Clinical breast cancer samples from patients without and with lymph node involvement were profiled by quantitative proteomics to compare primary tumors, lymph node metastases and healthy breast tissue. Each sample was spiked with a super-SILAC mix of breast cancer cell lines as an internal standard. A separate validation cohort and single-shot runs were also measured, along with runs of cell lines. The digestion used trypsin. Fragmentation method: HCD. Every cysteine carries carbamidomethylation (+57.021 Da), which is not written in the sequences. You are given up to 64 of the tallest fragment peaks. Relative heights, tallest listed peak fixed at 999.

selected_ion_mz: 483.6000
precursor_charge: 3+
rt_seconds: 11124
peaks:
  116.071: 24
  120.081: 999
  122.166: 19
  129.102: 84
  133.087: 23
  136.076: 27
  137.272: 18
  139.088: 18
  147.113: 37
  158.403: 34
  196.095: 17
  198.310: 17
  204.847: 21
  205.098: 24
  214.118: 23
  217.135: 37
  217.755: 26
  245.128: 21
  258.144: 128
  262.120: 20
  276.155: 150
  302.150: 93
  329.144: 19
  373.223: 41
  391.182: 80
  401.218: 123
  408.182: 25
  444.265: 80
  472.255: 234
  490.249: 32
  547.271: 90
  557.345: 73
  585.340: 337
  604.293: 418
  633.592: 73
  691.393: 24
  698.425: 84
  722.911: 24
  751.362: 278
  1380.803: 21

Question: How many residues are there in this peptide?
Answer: A total of 14 residues.

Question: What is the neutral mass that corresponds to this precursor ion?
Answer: 1447.778 Da = 3 × (m/z − 1.00728).

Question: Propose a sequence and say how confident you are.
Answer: {"PFGVALLFGGVDEK": 0.99}

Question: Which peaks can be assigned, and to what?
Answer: F immonium 120.081, y1-H2O 129.102, y1 147.113, y3++ 196.095, internal FG 205.098, internal GGV 214.118, a2 217.135, b2 245.128, y2-H2O 258.144, internal FGG 262.120, y2 276.155, b3 302.150, internal GGVD 329.144, a4 373.223, y3 391.182, b4 401.218, b5 472.255, y4 490.249, y5 547.271, a6 557.345, b6 585.340, y6 604.293, b7 698.425, y7 751.362

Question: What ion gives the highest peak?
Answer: The peak at m/z 120.081 is assigned to F immonium, which represents the immonium ion of phenylalanine.

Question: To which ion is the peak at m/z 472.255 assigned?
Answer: The signal at m/z 472.255 is annotated b5: the first 5 residues (PFGVA), charge 1+.